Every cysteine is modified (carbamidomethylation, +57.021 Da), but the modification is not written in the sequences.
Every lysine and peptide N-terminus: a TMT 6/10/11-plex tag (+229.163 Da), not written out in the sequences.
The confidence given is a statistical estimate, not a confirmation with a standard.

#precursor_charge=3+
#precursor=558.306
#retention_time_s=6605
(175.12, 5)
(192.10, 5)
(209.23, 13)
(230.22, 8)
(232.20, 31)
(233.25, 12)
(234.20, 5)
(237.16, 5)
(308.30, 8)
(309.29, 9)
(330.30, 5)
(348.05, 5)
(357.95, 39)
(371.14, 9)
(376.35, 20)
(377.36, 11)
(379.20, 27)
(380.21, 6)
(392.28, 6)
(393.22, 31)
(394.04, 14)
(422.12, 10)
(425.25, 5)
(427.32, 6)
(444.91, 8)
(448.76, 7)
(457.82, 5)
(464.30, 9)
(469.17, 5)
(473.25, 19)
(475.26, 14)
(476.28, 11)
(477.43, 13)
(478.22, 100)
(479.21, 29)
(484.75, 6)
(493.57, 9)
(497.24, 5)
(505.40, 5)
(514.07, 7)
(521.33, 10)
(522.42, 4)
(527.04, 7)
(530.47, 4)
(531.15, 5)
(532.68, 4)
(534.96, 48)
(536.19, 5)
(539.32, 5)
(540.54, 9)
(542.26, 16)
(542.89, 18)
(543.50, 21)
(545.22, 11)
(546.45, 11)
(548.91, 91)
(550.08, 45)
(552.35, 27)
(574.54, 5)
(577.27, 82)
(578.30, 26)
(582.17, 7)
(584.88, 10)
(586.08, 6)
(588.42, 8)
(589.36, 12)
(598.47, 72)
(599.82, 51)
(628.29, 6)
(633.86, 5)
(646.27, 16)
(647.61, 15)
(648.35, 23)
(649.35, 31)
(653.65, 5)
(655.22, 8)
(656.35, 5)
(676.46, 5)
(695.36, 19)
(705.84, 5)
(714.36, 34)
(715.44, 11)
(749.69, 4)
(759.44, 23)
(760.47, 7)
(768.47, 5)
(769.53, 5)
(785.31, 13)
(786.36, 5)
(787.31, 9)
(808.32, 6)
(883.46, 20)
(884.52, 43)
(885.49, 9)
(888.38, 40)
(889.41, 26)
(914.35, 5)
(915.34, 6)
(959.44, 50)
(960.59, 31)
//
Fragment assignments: 478.22 -> y4; 548.91 -> b7(2+); 577.27 -> y5; 598.47 -> b8(2+); 959.44 -> b6; 888.38 -> b5; 357.95 -> y6(2+); 714.36 -> y6; 393.22 -> y7(2+); 960.59 -> b6 isotope; 479.21 -> y4 isotope; 379.20 -> y3; 552.35 -> parent-H2O(3+); 889.41 -> b5 isotope; 578.30 -> y5 isotope; 648.35 -> b9(2+); 759.44 -> b4; 646.27 -> b3; 785.31 -> y7; 589.36 -> b8-H2O(2+); 545.22 -> b2; 715.44 -> y6 isotope; 760.47 -> b4 isotope; 628.29 -> b3-H2O; 380.21 -> y3 isotope; 175.12 -> y1; 914.35 -> y8; 457.82 -> y8(2+); 786.36 -> y7 isotope; 676.46 -> b10(2+)
Assignment: WETLEAHVVGFR
P(correct): 0.99
Modifications: only the fixed ones
Molecular formula: C75[13C]4H118N19[15N]O20
Monoisotopic mass: 1671.8936 Da
Share of listed intensity explained: 52%
From protein: Antibiotic biosynthesis monooxygenase (PAPYR_4720, A0ABQ8UKS2)
Residues: 57-68
Protein's organism: Paratrimastix pyriformis
Neutral mass: 1671.896 Da

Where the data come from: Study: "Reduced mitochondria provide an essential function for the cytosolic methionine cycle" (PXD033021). Source organism: Paratrimastix pyriformis. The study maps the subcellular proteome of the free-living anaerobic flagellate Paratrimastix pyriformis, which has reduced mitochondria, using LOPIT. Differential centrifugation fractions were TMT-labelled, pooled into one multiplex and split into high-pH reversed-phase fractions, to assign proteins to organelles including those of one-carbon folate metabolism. Conditions of this sample: material: cells; tmt channels: differential centrifugation subcellular fractions (LOPIT). Proteins were subjected to digestion with trypsin. Which instrument and fragmentation? Orbitrap Fusion and CID. Fragment m/z values are accurate only to about 0.5.